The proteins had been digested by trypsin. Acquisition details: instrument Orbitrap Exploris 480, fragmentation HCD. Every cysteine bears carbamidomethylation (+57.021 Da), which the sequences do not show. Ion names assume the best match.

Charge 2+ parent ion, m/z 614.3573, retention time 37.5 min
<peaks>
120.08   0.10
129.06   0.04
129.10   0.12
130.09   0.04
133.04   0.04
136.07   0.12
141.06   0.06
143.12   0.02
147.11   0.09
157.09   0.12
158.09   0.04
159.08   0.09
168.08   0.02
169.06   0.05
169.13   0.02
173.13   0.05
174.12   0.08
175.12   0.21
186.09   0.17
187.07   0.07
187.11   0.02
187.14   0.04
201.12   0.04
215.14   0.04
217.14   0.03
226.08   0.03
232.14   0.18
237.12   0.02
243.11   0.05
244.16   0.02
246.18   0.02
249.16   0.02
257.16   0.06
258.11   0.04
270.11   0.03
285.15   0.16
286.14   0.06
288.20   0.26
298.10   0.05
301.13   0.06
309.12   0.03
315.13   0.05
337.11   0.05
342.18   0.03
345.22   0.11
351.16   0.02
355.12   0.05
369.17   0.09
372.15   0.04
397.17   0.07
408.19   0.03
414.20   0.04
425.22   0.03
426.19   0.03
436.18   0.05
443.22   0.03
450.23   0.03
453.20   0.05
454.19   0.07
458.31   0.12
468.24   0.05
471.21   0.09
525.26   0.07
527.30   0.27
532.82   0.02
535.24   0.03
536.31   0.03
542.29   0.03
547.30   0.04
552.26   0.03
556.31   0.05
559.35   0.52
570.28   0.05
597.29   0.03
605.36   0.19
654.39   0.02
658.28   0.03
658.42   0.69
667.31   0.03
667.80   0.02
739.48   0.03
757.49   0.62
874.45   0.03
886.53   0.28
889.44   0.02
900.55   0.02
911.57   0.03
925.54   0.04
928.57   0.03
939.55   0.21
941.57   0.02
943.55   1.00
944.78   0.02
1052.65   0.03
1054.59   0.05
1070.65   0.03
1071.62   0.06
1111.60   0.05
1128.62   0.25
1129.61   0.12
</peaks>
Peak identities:
| m/z | ion |
|---|---|
| 129.10 | a2 |
| 157.09 | b2 |
| 158.09 | y1-NH3 |
| 159.08 | int. GE-CO |
| 169.06 | int. GE-H2O |
| 173.13 | int. VT-CO |
| 175.12 | y1 |
| 186.09 | int. GQ |
| 187.07 | int. GE |
| 187.14 | int. TL-CO |
| 201.12 | int. VT |
| 215.14 | int. TL |
| 232.14 | y2 |
| 243.11 | int. GQG |
| 257.16 | a3 |
| 285.15 | b3 |
| 286.14 | int. GEV |
| 315.13 | int. QGE |
| 342.18 | b4 |
| 345.22 | y3 |
| 372.15 | int. GQGE |
| 443.22 | a5 |
| 453.20 | b5-H2O |
| 454.19 | b5-NH3 |
| 458.31 | y4 |
| 471.21 | b5 |
| 527.30 | y10-H2O^2+ |
| 536.31 | y10^2+ |
| 542.29 | a6 |
| 556.31 | y11-NH3^2+ |
| 559.35 | y5 |
| 570.28 | b6 |
| 658.42 | y6 |
| 739.48 | y7-H2O |
| 757.49 | y7 |
| 886.53 | y8 |
| 925.54 | y9-H2O |
| 943.55 | y9 |
| 1054.59 | y10-NH3 |
| 1111.60 | y11-NH3 |
| 1128.62 | y11 |
Possible sequences:
1. VGQGEVVTLLGR (almost certain, 99%)
Modifications: none
Chemical formula: C53H94N16O17
Theoretical neutral mass: 1226.6983 Da
Matched intensity: 68%
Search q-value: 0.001
Measured neutral mass: 1226.700 Da
Peptide ends: one end was not made by the enzyme